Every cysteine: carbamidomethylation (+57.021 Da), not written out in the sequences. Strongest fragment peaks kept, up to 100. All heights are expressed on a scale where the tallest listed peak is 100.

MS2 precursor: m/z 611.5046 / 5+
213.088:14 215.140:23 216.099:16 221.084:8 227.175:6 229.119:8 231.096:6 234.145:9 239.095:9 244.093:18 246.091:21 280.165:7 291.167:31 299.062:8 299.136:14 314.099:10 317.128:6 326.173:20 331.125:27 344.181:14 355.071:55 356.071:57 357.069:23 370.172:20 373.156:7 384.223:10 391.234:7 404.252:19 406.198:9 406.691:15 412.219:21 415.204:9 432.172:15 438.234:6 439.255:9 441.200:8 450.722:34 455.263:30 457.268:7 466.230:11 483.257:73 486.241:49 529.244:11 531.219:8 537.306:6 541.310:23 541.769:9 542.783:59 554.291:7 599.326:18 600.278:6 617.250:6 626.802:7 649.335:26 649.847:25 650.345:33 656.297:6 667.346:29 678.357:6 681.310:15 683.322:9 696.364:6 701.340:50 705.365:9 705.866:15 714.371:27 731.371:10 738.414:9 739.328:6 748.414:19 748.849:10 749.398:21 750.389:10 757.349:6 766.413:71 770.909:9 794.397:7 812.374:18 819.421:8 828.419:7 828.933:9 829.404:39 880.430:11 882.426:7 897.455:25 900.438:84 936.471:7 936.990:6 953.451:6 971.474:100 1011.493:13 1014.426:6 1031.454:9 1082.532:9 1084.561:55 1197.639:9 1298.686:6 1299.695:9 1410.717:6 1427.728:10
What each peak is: 234.145 (y2+), 291.167 (y3+), 404.252 (y4+), 541.310 (y5+), 701.340 (y6+), 829.404 (y7+), 415.204 (y7++), 900.438 (y8+), 450.722 (y8++), 971.474 (y9+), 486.241 (y9++), 1084.561 (y10+), 542.783 (y10++), 1197.639 (y11+), 599.326 (y11++), 1298.686 (y12+), 649.847 (y12++), 1427.728 (y13+), 714.371 (y13++), 770.909 (y14++), 828.419 (y15++), 370.172 (b4+), 483.257 (b5+), 667.346 (b7+), 766.413 (b8+), 897.455 (b9+), 1011.493 (b10+), 1082.532 (b11+), 812.374 (y7-NH3+), 406.198 (y7-H2O++), 406.691 (y7-NH3++), 882.426 (y8-H2O+), 1410.717 (y13-NH3+), 705.365 (y13-H2O++), 705.866 (y13-NH3++), 819.421 (y15-H2O++), 466.230 (b5-NH3+), 649.335 (b7-H2O+), 880.430 (b9-NH3+), 455.263 (a5+), 738.414 (a8+), 213.088 (int ET-H2O), 215.140 (int TL), 216.099 (int SQ), 227.175 (int LL), 229.119 (int DI), 231.096 (int ET), 244.093 (int QD), 246.091 (int MN), 299.136 (int PSN), 317.128 (int MNA), 326.173 (int IET-H2O), 331.125 (int SQD), 344.181 (int IET), 384.223 (int LAAQ), 412.219 (int PSNL), 432.172 (int TSQD), 457.268 (int IETL), 529.244 (int PSVMN), 600.278 (int PSVMNA), 650.345 (y12++ iso1), 1299.695 (y12+ iso1)
Best hit: APSNLPSVMNATSQDIETLLAAQCHLGSK
Reliability: 99%
Not ruled out: -
PTMs: only the fixed ones
Theoretical neutral mass: 3052.4958 Da
Precursor error: -3.0 ppm
Bonds covered: 21 of 28
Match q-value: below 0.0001
Residues the ladder does not order: A1-N4, P6-S7, T12-Q14, S28-K29

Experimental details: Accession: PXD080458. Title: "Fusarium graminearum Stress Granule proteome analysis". The analysed material came from Fusarium graminearum. Sample conditions: extract: stress granule-enriched fraction. Digestion of the proteins employed trypsin. For these measurements the instrument was Q Exactive.